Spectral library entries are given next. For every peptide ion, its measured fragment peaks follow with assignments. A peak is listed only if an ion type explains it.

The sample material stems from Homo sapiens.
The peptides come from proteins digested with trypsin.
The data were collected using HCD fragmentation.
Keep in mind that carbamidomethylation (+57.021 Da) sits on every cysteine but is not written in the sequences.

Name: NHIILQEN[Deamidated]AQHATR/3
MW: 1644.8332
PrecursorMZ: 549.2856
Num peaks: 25
175.1191 43 y1
199.1807 24 int II-CO
227.1755 20 int II
235.0830 61 b2-NH3
242.1509 14 int LQ
242.6350 21 y4(2+)
251.1502 18 int HI
252.1095 100 b2
342.1848 15 y6(2+)
347.2060 28 y3
348.1666 14 b3-NH3
365.1934 48 b3
478.2751 18 b4
484.2641 46 y4
519.2422 18 y9-H2O(2+)
519.7378 48 y9-NH3(2+)
543.6131 16 precursor-NH3(3+)
584.7883 30 y10(2+)
591.3605 22 b5
612.3184 29 y5
683.3587 29 y6
798.3837 29 y7
927.4299 43 y8
1055.4865 18 y9
1168.5721 20 y10
ID confidence: 99%